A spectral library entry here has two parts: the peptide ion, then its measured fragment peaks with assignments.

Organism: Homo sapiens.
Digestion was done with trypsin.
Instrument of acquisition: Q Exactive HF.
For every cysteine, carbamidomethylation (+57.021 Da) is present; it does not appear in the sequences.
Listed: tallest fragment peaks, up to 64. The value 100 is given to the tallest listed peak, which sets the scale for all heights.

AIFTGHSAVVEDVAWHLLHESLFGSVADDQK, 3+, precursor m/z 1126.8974
147.113 | 8 y1
157.134 | 23 a2
159.091 | 17 immonium W
185.128 | 18 b2
257.160 | 19 y2-H2O
258.144 | 38 y2-NH3
275.171 | 38 y2
332.196 | 9 b3
390.198 | 30 y3
505.223 | 20 y4
576.261 | 33 y5
599.328 | 26 a6
614.308 | 12 b12^2+
620.323 | 8
627.326 | 25 b6
675.328 | 9 y6
714.353 | 21 b7
727.400 | 10
762.366 | 8 y7
767.381 | 12 b8-H2O
785.392 | 19 b8
819.385 | 31 y8
856.454 | 12
860.928 | 16 b16^2+
876.418 | 15
884.462 | 23 b9
917.468 | 13 b17^2+
966.452 | 25 y9
974.508 | 12
983.524 | 12 b10
984.530 | 16
1043.491 | 9
1065.839 | 8
1066.195 | 10
1070.563 | 17
1079.518 | 9
1107.577 | 9
1121.281 | 13
1121.567 | 14
1128.565 | 100
1158.495 | 8
1166.569 | 26 y11
1198.599 | 9
1207.609 | 10
1227.597 | 20 b12
1248.612 | 15
1295.610 | 24 y12
1298.149 | 13
1326.673 | 12 b13
1333.669 | 19
1376.695 | 11 y25^2+
1377.188 | 28 y25^2+ isotope
1379.731 | 21
1397.702 | 26 b14
1399.678 | 8
1432.673 | 45 y13
1445.716 | 9
1474.228 | 11
1545.754 | 26 y14
1553.267 | 14
1553.792 | 12
1583.784 | 19 b15
1658.839 | 13 y15
1795.899 | 10 y16
Probability correct: 0.99

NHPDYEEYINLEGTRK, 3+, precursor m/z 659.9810
147.112 | 23 y1
171.076 | 22
175.118 | 51
186.087 | 18
187.071 | 21
189.087 | 20
201.123 | 71
202.082 | 14
213.086 | 26
217.082 | 25
228.134 | 13
229.116 | 32
235.081 | 42 b2-NH3
235.117 | 15
242.149 | 15
252.108 | 51 b2
260.196 | 24
283.141 | 13
288.135 | 14
315.166 | 18
385.135 | 13
401.217 | 12
422.167 | 14
437.777 | 15
461.282 | 37 y4
590.323 | 50 y5
603.801 | 15
617.354 | 45
634.230 | 12 int. PDYEE
639.329 | 16
643.333 | 37
664.416 | 23
668.348 | 19
689.353 | 13
703.405 | 31 y6
747.359 | 14
756.295 | 13 b6
797.296 | 15 int. PDYEEY
800.429 | 24 y7-NH3
802.394 | 24
817.451 | 69 y7
824.320 | 24
829.418 | 13
831.353 | 15
861.440 | 12
874.549 | 100
876.389 | 13
885.338 | 67 b7
930.520 | 20
931.536 | 12
941.433 | 20
950.490 | 21
973.522 | 16
987.402 | 20
1005.439 | 14
1048.395 | 48 b8
1076.520 | 33
1089.635 | 68
1092.460 | 21
1093.581 | 14
1109.541 | 16
1125.492 | 13
1206.600 | 47
1222.556 | 25
Probability correct: 0.99

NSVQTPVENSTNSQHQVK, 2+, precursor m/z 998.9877
202.082 | 20 b2
212.104 | 7 int. QT-H2O
213.085 | 6
214.893 | 5
228.132 | 9 int. VQ
230.112 | 6 int. QT
232.184 | 6
246.180 | 5 y2
273.155 | 6 a3
283.140 | 26 b3-H2O
301.150 | 47 b3
334.264 | 5
349.295 | 5
429.210 | 11 b4
511.295 | 7 y4
530.254 | 6 b5
546.840 | 5
840.421 | 6 y7
1040.285 | 6
1125.525 | 7 y10-NH3
1142.546 | 21 y10
1222.537 | 7
1271.591 | 11 b12
1321.610 | 8
1432.719 | 7
1450.686 | 7 y13-NH3
1451.682 | 10 y13-NH3 isotope
1467.720 | 100 y13
1568.784 | 12 y14
1679.767 | 9 y15-NH3
Probability correct: 0.99